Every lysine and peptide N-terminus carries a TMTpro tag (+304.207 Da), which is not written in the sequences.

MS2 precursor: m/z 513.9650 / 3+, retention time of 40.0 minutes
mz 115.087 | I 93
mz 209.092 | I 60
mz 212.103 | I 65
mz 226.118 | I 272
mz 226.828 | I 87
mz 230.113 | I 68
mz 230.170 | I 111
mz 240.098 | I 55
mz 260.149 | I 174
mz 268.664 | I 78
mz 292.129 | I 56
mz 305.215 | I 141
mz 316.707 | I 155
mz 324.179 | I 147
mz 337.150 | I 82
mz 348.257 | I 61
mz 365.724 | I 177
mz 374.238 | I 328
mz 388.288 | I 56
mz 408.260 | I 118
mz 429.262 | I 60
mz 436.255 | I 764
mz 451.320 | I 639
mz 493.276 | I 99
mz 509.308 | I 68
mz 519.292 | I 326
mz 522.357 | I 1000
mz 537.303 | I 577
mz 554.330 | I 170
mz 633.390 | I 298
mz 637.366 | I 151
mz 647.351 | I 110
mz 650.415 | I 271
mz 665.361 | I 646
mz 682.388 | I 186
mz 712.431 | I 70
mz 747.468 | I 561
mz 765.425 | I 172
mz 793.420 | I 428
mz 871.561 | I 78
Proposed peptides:
1. MTQQPQAK (prob. 99%)
Modified residues: only the fixed ones
Theoretical neutral mass: 1538.8736 Da
Matched intensity: 79%
Bonds covered: 7 of 7
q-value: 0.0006
Measured neutral mass: 1538.873 Da
Fragment assignments:
mz 115.087 | I 93 | ion ?
mz 209.092 | I 60 | ion ?
mz 212.103 | I 65 | ion TQ-18 internal
mz 226.118 | I 272 | ion QP internal
mz 226.828 | I 87 | ion ?
mz 230.113 | I 68 | ion TQ internal
mz 230.170 | I 111 | ion ?
mz 240.098 | I 55 | ion ?
mz 260.149 | I 174 | ion ?
mz 268.664 | I 78 | ion ?
mz 292.129 | I 56 | ion ?
mz 305.215 | I 141 | ion intact tag
mz 316.707 | I 155 | ion ?
mz 324.179 | I 147 | ion ?
mz 337.150 | I 82 | ion ?
mz 348.257 | I 61 | ion ?
mz 365.724 | I 177 | ion y4-17^2+
mz 374.238 | I 328 | ion y4^2+
mz 388.288 | I 56 | ion ?
mz 408.260 | I 118 | ion a1
mz 429.262 | I 60 | ion ?
mz 436.255 | I 764 | ion b1
mz 451.320 | I 639 | ion y1
mz 493.276 | I 99 | ion ?
mz 509.308 | I 68 | ion a2
mz 519.292 | I 326 | ion b2-18
mz 522.357 | I 1000 | ion y2
mz 537.303 | I 577 | ion b2
mz 554.330 | I 170 | ion ?
mz 633.390 | I 298 | ion y3-17
mz 637.366 | I 151 | ion a3
mz 647.351 | I 110 | ion b3-18
mz 650.415 | I 271 | ion y3
mz 665.361 | I 646 | ion b3
mz 682.388 | I 186 | ion ?
mz 712.431 | I 70 | ion ?
mz 747.468 | I 561 | ion y4
mz 765.425 | I 172 | ion a4
mz 793.420 | I 428 | ion b4
mz 871.561 | I 78 | ion ?

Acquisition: Proteins were subjected to digestion with trypsin. Instrument | Orbitrap Fusion Lumos.